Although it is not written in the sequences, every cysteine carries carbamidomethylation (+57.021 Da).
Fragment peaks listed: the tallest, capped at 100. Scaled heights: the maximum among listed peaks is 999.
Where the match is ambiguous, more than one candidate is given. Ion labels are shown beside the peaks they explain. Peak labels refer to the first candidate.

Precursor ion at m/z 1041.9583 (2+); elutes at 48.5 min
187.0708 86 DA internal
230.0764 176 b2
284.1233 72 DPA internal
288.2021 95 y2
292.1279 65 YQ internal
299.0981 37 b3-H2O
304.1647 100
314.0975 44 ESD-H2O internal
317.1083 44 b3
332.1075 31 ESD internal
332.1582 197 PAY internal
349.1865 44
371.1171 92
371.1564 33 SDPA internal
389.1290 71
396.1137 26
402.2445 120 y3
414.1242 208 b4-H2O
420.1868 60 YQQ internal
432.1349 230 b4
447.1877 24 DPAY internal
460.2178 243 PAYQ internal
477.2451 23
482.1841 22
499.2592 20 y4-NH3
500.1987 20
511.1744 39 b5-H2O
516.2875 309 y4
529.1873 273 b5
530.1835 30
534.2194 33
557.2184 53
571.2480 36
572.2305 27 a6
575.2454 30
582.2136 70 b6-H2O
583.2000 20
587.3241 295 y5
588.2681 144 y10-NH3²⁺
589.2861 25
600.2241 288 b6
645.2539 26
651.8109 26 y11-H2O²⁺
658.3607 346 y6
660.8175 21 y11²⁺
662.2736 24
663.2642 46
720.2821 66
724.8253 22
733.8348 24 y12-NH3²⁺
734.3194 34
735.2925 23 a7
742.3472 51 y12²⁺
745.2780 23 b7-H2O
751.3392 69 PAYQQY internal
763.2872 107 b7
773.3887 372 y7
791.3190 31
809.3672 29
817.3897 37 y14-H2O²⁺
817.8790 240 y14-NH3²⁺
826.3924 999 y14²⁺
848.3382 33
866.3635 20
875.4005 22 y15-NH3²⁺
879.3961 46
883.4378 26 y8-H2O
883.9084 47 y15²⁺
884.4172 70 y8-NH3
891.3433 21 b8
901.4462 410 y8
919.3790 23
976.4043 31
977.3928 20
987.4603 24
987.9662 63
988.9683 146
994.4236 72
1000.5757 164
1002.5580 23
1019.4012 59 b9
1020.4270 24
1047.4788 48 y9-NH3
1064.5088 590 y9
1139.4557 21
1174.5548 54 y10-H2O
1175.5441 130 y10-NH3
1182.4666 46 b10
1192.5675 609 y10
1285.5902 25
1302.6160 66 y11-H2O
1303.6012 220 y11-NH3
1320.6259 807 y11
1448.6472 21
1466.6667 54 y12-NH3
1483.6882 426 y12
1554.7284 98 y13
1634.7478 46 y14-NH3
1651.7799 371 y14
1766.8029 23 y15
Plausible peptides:
* [+43.0058]-GESDPAYQQYQDAANNLR [99%]
Mods: carbamylation on the N-terminus | Calculated monoisotopic mass: 2081.9039 Da | Precursor error: -0.9 ppm | Protein match: Protein disulfide-isomerase A4 (PDIA4, P13667) | Location: 314-331 | Protein's organism: Homo sapiens | Neutral mass: 2081.902 Da

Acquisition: Origin (species): Homo sapiens. Recorded for this sample: strain: BT-474; material: cultured breast cancer cells; extract: full proteome, hydrophilic strong anion exchange fractionation; fraction: 17. Proteolytic enzyme: trypsin. Fragmentation | HCD.